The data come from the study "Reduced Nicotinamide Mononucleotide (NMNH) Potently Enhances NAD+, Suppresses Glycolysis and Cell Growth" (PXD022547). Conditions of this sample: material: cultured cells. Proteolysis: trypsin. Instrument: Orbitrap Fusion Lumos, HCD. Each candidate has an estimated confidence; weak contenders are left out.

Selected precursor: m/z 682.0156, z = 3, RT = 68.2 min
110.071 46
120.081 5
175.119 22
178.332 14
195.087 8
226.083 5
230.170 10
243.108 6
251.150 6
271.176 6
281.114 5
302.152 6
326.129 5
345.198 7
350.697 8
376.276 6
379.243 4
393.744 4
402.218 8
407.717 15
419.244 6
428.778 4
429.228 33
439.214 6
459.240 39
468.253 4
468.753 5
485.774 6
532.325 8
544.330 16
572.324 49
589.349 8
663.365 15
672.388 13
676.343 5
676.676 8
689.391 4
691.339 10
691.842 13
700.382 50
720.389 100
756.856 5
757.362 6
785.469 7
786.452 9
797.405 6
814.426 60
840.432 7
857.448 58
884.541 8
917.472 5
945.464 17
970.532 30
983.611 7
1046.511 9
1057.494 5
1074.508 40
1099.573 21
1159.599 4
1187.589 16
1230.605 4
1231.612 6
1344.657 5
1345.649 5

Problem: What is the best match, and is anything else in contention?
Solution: {"(+229.16)-DGGLQNMELHGMIMLR": "99%"}

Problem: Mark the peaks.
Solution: 720.389: y6 | 814.426: b6 | 857.448: y7 | 700.382: b5 | 572.324: b4 | 110.071: imm. H | 1074.508: b8 | 459.240: b3 | 429.228: y7^2+ | 970.532: y8 | 175.119: y1 | 1099.573: y9 | 945.464: b7 | 544.330: a4 | 1187.589: b9 | 663.365: y5 | 672.388: a5 | 691.842: b11^2+ M+1 | 691.339: b11^2+ | 230.170: whole tag | 1046.511: a8 | 532.325: y4 | 195.087: internal-HG | 676.676: precursor-17^3+ M+1 | 402.218: b2 | 345.198: b1 | 243.108: internal-QN | 757.362: b12^2+ M+1 | 419.244: y3 | 485.774: y8^2+ | 1231.612: y10 M+1 | 302.152: internal-GMI | 251.150: internal-LH | 797.405: b6-17 | 271.176: y2-17 | 439.214: internal-LHGM | 917.472: a7 | 326.129: internal-HGM | 676.343: precursor-17^3+ | 756.856: b12^2+ | 1344.657: y11 | 1159.599: a9 | 1230.605: y10

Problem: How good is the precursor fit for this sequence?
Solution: Calc. m/z 682.0162, error -0.8 ppm.